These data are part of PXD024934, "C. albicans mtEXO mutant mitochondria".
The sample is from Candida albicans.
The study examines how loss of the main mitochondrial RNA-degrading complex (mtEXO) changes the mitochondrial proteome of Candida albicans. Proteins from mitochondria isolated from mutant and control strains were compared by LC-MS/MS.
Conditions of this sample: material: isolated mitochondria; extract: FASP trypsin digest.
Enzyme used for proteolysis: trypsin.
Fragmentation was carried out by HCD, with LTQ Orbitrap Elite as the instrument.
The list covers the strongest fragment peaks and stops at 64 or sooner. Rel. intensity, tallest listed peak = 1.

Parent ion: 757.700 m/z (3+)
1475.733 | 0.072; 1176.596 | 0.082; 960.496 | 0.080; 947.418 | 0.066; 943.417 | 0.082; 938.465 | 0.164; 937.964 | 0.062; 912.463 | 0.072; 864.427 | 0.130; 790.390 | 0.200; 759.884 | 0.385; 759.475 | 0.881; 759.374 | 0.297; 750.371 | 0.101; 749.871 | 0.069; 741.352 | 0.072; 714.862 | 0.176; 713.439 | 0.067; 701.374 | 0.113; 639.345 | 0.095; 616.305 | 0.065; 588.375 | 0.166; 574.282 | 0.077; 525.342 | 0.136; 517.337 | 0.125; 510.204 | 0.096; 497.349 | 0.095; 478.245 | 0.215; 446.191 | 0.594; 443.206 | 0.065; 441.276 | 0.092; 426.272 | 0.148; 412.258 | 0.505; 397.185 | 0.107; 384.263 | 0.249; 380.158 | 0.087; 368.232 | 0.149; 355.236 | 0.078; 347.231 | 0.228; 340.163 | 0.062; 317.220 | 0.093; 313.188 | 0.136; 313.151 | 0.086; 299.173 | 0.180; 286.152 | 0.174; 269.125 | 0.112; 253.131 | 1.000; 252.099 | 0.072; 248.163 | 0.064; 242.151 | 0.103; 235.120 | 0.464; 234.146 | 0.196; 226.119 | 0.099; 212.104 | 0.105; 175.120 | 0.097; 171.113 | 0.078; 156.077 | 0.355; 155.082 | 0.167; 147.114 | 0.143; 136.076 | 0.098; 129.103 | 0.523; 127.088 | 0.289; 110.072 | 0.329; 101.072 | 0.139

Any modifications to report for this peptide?
No.

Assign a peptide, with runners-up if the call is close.
GPNQFGNQPPHHGIPSQPQPH
P(correct): 0.99

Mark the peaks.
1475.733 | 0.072 unknown; 1176.596 | 0.082 unknown; 960.496 | 0.080 y9; 947.418 | 0.066 unknown; 943.417 | 0.082 unknown; 938.465 | 0.164 unknown; 937.964 | 0.062 y17 2+; 912.463 | 0.072 unknown; 864.427 | 0.130 y16 2+; 790.390 | 0.200 y7; 759.884 | 0.385 unknown; 759.475 | 0.881 unknown; 759.374 | 0.297 unknown; 750.371 | 0.101 unknown; 749.871 | 0.069 unknown; 741.352 | 0.072 b14 2+; 714.862 | 0.176 y13 2+; 713.439 | 0.067 unknown; 701.374 | 0.113 unknown; 639.345 | 0.095 unknown; 616.305 | 0.065 unknown; 588.375 | 0.166 unknown; 574.282 | 0.077 unknown; 525.342 | 0.136 unknown; 517.337 | 0.125 unknown; 510.204 | 0.096 unknown; 497.349 | 0.095 unknown; 478.245 | 0.215 y4; 446.191 | 0.594 unknown; 443.206 | 0.065 unknown; 441.276 | 0.092 unknown; 426.272 | 0.148 unknown; 412.258 | 0.505 unknown; 397.185 | 0.107 b4; 384.263 | 0.249 unknown; 380.158 | 0.087 b4-NH3; 368.232 | 0.149 unknown; 355.236 | 0.078 unknown; 347.231 | 0.228 unknown; 340.163 | 0.062 int. PNQ; 317.220 | 0.093 unknown; 313.188 | 0.136 unknown; 313.151 | 0.086 int. PSQ; 299.173 | 0.180 unknown; 286.152 | 0.174 unknown; 269.125 | 0.112 b3; 253.131 | 1.000 y2; 252.099 | 0.072 b3-NH3; 248.163 | 0.064 unknown; 242.151 | 0.103 unknown; 235.120 | 0.464 y2-H2O; 234.146 | 0.196 unknown; 226.119 | 0.099 unknown; 212.104 | 0.105 unknown; 175.120 | 0.097 unknown; 171.113 | 0.078 unknown; 156.077 | 0.355 y1; 155.082 | 0.167 b2; 147.114 | 0.143 unknown; 136.076 | 0.098 unknown; 129.103 | 0.523 unknown; 127.088 | 0.289 a2; 110.072 | 0.329 immonium H; 101.072 | 0.139 immonium Q

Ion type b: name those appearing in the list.
b2, b3, b4 and b14.